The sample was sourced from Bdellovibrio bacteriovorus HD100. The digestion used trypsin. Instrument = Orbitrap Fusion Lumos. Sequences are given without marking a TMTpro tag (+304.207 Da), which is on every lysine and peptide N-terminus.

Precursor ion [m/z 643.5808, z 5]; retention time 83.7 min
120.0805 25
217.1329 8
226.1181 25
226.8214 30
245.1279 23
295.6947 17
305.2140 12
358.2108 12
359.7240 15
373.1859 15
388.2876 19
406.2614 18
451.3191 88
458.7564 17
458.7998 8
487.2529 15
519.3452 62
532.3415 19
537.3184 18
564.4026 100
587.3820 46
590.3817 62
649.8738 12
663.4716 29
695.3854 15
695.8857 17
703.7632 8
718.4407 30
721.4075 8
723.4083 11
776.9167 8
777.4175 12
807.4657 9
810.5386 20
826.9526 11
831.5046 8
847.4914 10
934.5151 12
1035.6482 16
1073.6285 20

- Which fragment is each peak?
  451.3191	y1
564.4026	y2
663.4716	y3
810.5386	y4
1035.6482	y6
406.2614	b1
519.3452	b2
590.3817	b3
718.4407	b4
934.5151	b6
217.1329	int(PF-CO)
226.1181	int(PQ)
245.1279	int(PF)
358.2108	int(PFI)
373.1859	int(PQF)
487.2529	int(PFIE)
587.3820	int(PGK)
831.5046	int(PGKPF)
120.0805	imm. F
305.2140	intact tag

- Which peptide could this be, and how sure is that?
  - TIAQTDATPGKPFIEPQFVLK (near certain, 99%)

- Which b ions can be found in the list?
  b1, b2, b3, b4 and b6.

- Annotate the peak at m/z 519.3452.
  The ion b2 accounts for m/z 519.3452: the first 2 residues (TI), charge 1+.